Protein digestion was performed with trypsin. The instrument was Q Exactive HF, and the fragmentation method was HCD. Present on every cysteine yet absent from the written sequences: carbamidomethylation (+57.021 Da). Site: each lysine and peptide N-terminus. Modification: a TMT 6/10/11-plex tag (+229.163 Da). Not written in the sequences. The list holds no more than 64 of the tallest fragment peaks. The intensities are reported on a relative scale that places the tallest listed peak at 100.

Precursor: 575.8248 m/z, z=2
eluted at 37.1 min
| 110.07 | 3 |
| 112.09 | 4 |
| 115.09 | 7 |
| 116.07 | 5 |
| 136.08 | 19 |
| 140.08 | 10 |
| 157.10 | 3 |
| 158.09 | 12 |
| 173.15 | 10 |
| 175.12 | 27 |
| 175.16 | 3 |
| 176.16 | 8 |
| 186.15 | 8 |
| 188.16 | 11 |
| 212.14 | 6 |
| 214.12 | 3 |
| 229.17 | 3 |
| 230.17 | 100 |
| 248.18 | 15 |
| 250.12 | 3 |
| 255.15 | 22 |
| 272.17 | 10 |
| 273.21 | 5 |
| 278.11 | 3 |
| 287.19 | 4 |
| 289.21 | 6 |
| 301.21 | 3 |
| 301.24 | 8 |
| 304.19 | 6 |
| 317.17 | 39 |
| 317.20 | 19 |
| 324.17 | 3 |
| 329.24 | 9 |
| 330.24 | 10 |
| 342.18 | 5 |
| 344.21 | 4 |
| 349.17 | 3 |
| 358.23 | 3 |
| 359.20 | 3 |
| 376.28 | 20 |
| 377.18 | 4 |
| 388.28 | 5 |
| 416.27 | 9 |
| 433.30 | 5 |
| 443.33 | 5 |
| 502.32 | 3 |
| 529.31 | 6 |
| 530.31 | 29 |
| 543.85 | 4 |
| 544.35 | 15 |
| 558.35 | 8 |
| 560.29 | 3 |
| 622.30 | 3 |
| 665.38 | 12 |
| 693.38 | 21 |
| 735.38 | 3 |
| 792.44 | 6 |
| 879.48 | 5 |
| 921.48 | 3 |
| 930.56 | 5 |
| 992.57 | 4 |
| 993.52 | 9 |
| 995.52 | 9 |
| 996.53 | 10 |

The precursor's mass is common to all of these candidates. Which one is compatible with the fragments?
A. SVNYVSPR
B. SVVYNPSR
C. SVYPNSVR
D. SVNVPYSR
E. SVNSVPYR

Answer: A

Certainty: near certain
Ions assigned: 112.09 immonium R-17 | 136.08 immonium Y | 158.09 y1-17 | 175.12 y1 | 230.17 intact tag | 255.15 y2-17 | 272.17 y2 | 289.21 a1 | 317.20 b1 | 342.18 y3-17 | 359.20 y3 | 377.18 int(VNY) | 388.28 a2 | 416.27 b2 | 502.32 a3 | 530.31 b3 | 665.38 a4 | 693.38 b4 | 735.38 y6 | 792.44 b5 | 879.48 b6